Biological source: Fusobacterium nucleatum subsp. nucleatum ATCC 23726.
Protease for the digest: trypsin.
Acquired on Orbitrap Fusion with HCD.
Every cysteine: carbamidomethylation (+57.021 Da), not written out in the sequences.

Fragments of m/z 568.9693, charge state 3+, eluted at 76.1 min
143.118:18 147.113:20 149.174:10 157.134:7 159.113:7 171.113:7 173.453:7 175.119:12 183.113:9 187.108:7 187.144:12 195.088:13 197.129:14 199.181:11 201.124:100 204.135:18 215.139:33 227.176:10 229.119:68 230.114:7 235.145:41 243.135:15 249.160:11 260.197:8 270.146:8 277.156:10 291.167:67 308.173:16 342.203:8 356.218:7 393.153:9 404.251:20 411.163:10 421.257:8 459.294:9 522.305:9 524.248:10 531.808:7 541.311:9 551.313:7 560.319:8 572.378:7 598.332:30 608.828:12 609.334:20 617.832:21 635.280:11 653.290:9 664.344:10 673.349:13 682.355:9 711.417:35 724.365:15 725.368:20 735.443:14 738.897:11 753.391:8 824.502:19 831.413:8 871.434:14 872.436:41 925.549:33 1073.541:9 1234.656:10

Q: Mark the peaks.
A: 201.12 -> a2, 229.12 -> b2, 291.17 -> y3, 711.42 -> y7, 215.14 -> TI internal, 925.55 -> y9, 598.33 -> y6, 617.83 -> y12²⁺, 147.11 -> y1, 404.25 -> y4, 824.50 -> y8, 204.14 -> y2, 143.12 -> LG-CO internal, 308.17 -> LGH internal, 243.14 -> EL internal, 197.13 -> TI-H2O internal, 195.09 -> GH internal, 673.35 -> y13-H2O²⁺, 608.83 -> y12-H2O²⁺, 187.14 -> TI-CO internal, 199.18 -> IL-CO internal, 738.90 -> y14²⁺, 1234.66 -> y12, 227.18 -> IL internal, 411.16 -> N(+0.98)GHT internal, 541.31 -> y5, 682.36 -> y13²⁺, 560.32 -> y11²⁺, 342.20 -> b3, 421.26 -> ILGH internal, 171.11 -> LG internal, 187.11 -> y2-NH3, 531.81 -> y10²⁺, 551.31 -> y11-H2O²⁺

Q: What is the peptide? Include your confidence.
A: VELEN(+0.98)GHTILGHISGK
Posterior probability: 99%
Also possible: n/a

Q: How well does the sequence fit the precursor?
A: Calculated m/z 568.9687 implies an error of +1.1 ppm.

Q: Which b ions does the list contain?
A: b2 and b3.

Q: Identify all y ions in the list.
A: y1, y2, y3, y4, y5, y6, y7, y8, y9, y10, y11, y12, y13 and y14.

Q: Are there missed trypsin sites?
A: Zero.